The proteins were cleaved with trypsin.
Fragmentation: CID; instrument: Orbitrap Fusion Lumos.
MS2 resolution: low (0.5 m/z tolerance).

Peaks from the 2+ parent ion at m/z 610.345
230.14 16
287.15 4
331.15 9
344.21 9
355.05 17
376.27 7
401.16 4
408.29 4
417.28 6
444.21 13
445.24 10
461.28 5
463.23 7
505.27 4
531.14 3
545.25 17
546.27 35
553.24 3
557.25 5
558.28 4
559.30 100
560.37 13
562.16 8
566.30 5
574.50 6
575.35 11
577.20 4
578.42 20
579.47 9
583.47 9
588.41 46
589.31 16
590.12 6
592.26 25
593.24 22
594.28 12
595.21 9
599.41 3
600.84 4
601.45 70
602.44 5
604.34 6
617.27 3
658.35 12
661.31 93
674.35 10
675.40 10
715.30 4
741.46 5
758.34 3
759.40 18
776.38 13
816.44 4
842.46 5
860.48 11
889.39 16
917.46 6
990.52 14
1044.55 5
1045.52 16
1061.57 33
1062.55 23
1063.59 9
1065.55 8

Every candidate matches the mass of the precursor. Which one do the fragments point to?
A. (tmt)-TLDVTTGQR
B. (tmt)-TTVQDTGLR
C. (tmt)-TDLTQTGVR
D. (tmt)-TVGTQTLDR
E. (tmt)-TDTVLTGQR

The answer is (tmt)-TLDVTTGQR, option A. The matched b and y ions number 14 for A, 5 for B, 7 for C, 5 for D and 9 for E.

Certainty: 0.99
Marked peaks: 331.15: b1 | 444.21: b2 or y4-NH3 | 461.28: y4 | 545.25: y5-NH3 | 559.30: b3 | 560.37: b3 isotope | 562.16: y5 | 601.45: precursor-H2O++ | 658.35: b4 | 661.31: y6 | 741.46: b5-H2O | 758.34: y7-H2O | 759.40: b5 | 776.38: y7 | 842.46: b6-H2O | 860.48: b6 | 889.39: y8 | 917.46: b7 | 1045.52: b8